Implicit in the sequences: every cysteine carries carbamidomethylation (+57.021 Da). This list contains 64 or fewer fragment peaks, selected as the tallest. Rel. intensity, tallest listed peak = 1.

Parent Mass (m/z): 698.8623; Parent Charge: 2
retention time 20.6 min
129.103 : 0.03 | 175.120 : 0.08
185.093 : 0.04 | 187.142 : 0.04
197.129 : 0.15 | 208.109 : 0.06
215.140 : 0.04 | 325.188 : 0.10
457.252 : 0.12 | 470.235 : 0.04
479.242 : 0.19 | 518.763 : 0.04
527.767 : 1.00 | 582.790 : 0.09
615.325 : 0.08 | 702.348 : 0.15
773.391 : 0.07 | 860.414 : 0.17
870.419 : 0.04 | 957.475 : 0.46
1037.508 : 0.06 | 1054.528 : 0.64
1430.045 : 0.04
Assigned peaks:
175.120	y1 +R
457.252	y4 +PGQ
615.325	y6 +GT
702.348	y7 +S
773.391	y8 +A
860.414	y9 +S
957.475	y10 +P
479.242	y10(2+)
1054.528	y11 +P
527.767	y11(2+)
215.140	b2 +LT
1037.508	b11
470.235	y10-H2O(2+)
518.763	y11-H2O(2+)
582.790	y12-H2O(2+)
197.129	b2-H2O
325.188	b3-H2O
187.142	a2
185.093	internal-PS
Assignment: LTQPPSASGTPGQR (prob. 99%)
Mods: none; Calculated monoisotopic mass: 1395.7106 Da; Precursor mass error: -0.4 ppm; Matched intensity: 95%; Cleavages seen: 10 of 13; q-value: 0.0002; Observed mass: 1395.710 Da; Cleavage: one end was not made by the enzyme

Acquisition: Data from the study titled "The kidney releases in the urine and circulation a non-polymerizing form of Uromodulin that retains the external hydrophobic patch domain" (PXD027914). The analysed material came from Homo sapiens. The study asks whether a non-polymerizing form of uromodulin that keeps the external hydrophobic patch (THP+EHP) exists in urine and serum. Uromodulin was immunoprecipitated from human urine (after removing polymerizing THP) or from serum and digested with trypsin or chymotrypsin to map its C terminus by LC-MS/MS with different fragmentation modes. Conditions of this sample: material: urine; method: Orbitrap Exploris 480, FAIMS 3 compensation voltages, 180 min gradient. Proteins were subjected to digestion with trypsin. Acquired with HCD fragmentation.